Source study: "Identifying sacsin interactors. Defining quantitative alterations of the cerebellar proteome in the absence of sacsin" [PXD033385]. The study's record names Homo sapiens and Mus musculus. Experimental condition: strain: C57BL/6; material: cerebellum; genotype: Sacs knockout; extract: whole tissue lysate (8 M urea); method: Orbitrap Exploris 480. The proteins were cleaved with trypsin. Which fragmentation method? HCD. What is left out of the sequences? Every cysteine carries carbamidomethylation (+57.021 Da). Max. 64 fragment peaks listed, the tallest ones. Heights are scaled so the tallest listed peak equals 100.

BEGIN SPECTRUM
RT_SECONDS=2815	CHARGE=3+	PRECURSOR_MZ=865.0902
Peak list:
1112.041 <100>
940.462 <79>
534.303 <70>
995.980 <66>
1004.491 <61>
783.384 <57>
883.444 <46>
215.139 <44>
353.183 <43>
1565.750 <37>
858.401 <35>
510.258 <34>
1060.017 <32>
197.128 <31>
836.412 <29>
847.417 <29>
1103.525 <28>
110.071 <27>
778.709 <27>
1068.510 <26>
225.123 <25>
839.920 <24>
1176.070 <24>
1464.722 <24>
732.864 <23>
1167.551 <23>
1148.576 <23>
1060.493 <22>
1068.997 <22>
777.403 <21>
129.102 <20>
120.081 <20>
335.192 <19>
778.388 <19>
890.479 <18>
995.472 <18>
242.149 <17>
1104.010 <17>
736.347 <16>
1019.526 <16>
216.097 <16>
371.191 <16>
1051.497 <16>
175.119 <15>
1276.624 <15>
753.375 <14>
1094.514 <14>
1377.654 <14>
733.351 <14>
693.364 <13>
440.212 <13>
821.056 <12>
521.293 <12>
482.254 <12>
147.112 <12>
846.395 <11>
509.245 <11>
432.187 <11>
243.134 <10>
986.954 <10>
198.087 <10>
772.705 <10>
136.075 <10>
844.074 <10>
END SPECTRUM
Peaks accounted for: y1 147.112, y6 777.403, y7 890.479, y8 1019.526, y9 1148.576, y10 1276.624, y11 1377.654, y12 1464.722, y12^2 732.864, y13 1565.750, y13^2 783.384, y14^2 839.920, y15^2 883.444, y16^2 940.462, y17^2 1004.491, y18^2 1068.510, y19^2 1112.041, y20^2 1176.070, b2 243.134, b3 371.191, y1-H2O 129.102, y17-H2O^2 995.472, y17-NH3^2 995.980, y18-NH3^2 1060.017, y19-NH3^2 1103.525, y20-NH3^2 1167.551, b2-H2O 225.123, b3-H2O 353.183, b4-H2O 440.212, a2 215.139, internal QS-H2O 198.087, internal QS 216.097, internal LQ 242.149
Interpretation: ELQSQQNSITSTQEELNSLCRK
Estimated confidence: 99%
Not ruled out: nothing close
Molecular formula: C104H177N33O42S
Share of listed intensity explained: 62%
Backbone bonds with an ion: 16 of 21
Protein match: Nesprin-1 (Syne1, Q6ZWR6)
Protein positions: 2346-2367
Protein's organism: Mus musculus